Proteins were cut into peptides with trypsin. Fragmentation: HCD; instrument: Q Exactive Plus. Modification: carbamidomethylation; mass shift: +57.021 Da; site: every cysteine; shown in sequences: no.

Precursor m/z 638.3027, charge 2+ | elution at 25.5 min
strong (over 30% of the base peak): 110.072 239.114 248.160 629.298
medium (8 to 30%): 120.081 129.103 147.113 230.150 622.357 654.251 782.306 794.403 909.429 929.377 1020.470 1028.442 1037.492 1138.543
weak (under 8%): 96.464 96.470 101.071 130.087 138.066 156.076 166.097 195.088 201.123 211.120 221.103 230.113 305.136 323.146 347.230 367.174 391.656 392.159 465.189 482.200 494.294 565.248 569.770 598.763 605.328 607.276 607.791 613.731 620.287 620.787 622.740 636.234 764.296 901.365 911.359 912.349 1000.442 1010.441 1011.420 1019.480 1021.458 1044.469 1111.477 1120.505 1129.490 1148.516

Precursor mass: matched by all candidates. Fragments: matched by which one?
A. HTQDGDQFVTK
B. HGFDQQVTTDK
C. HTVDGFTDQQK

A. Matched b and y ions per candidate: 21 for A, 6 for B and 7 for C.

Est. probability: 99%
What each peak is:
ion	m/z
precursor-H2O 2+	629.298
immonium H	110.072
y2	248.160
b2	239.114
y1-H2O	129.103
y10	1138.543
y1	147.113
immonium F	120.081
b8	929.377
y9	1037.492
b9	1028.442
b7	782.306
y2-H2O	230.150
y5	622.357
y9-NH3	1020.470
y7	794.403
b6	654.251
y8	909.429
y1-NH3	130.087
a2	211.120
y3	347.230
b9-H2O	1010.441
b8-H2O	911.359
b8 2+	465.189
b4	482.200
b10	1129.490
b8-NH3	912.349
y4	494.294
b7-H2O	764.296
b10 2+	565.248
b9-NH3	1011.420
y5-NH3	605.328
a9	1000.442
b2-H2O	221.103
b10-H2O	1111.477
internal-VT	201.123
y9-H2O	1019.480
internal-TQ	230.113
y10 2+	569.770
b7 2+ M+1	392.159
b7 2+	391.656
b6-H2O	636.234
immonium Q	101.071
b3	367.174